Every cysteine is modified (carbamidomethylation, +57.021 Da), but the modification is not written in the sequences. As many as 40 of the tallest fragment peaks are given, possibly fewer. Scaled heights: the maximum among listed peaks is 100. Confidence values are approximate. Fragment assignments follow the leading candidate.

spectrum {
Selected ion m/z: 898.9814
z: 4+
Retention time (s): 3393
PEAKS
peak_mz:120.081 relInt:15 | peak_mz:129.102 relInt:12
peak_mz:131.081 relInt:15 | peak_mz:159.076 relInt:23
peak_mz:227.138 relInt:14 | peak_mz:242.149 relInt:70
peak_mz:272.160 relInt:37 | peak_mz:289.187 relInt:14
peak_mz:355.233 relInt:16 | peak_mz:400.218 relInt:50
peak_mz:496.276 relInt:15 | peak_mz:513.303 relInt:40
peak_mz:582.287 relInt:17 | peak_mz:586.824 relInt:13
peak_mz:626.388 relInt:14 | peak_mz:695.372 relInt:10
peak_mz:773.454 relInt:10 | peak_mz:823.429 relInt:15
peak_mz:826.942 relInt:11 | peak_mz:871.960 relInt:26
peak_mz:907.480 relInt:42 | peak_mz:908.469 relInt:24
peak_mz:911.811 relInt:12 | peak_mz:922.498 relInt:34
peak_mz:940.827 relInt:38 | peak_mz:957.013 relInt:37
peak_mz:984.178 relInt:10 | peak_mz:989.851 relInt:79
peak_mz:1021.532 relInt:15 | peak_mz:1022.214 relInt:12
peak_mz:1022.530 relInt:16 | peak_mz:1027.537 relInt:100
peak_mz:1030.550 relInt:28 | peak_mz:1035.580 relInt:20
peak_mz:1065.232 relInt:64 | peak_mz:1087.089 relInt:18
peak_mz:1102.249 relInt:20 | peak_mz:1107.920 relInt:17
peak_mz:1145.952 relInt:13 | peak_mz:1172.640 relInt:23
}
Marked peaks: 582.287 is y6 | 695.372 is y7 +L | 823.429 is y8 +Q | 922.498 is y9 +V | 1035.580 is y10 +I | 1172.640 is y11 +H | 586.824 is y11++ | 871.960 is y17++ | 907.480 is y18++ +A | 957.013 is y19++ +V | 1030.550 is y20++ +F | 1087.089 is y21++ +L | 911.811 is y26+++ | 940.827 is y27+++ +S | 989.851 is y28+++ +F | 1027.537 is y29+++ +L | 1065.232 is y30+++ +I | 1107.920 is y31+++ +Q | 159.076 is b2 +SA | 272.160 is b3 +L | 400.218 is b4 +Q | 513.303 is b5 +I | 626.388 is b6 +L | 773.454 is b7 +F | 129.102 is y1-H2O | 496.276 is b5-NH3 | 131.081 is a2 | 242.149 is int(LQ) | 355.233 is int(LQI) | 120.081 is F immonium
Match: SALQILFSEDSTKLFVASNQGALHIVQLSGGSFK
Confidence: 0.99
Formula: C162H258N42O50
Calculated mass: 3591.8937 Da
Precursor mass error: +0.8 ppm
Share of listed intensity explained: 86%
Protein match: U3 small nucleolar RNA-associated protein 4 homolog (UTP4, Q969X6)
Species: Homo sapiens
Observed mass: 3591.896 Da

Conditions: The sample comes from Homo sapiens. Cleavage enzyme: trypsin. The experiment used HCD for fragmentation.